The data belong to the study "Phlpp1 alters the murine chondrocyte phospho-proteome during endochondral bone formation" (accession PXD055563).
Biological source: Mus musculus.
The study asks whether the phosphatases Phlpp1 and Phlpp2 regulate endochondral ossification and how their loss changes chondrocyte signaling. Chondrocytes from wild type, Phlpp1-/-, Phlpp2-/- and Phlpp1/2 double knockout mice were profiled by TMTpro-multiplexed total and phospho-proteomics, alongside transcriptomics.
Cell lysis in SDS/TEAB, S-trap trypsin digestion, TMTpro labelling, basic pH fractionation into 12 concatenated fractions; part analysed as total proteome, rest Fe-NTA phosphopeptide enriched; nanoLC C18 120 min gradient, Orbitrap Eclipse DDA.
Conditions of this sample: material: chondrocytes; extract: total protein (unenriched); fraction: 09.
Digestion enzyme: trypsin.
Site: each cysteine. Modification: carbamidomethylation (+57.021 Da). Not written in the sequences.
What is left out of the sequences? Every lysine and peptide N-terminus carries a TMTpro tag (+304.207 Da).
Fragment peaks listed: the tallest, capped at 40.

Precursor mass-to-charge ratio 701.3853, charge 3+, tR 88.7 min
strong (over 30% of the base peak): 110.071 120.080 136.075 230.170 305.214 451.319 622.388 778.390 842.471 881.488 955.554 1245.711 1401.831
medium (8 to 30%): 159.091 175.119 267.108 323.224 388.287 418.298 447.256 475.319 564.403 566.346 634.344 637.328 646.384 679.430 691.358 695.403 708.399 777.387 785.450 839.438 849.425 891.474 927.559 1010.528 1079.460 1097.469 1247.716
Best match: LGFYGLHESDLDK
Match confidence: very strong, 99%
Close rivals: none found
PTMs: only the fixed ones | Elemental formula: C84[13C]14H150N18[15N]4O28 | Mass error: -0.0 ppm | Explained intensity: 56% | From protein: 2-oxoglutarate dehydrogenase complex component E1 (Ogdh, Q60597) | Protein's organism: Mus musculus | Measured neutral mass: 2101.134 Da
Fragment assignments:
451.319  y1
566.346  y2
679.430  y3
881.488  y5
1010.528  y6
418.298  b1
475.319  b2
622.388  b3
785.450  b4
842.471  b5
955.554  b6
927.559  a6
267.108  int HE
110.071  imm(H)
120.080  imm(F)
136.075  imm(Y)
305.214  intact tag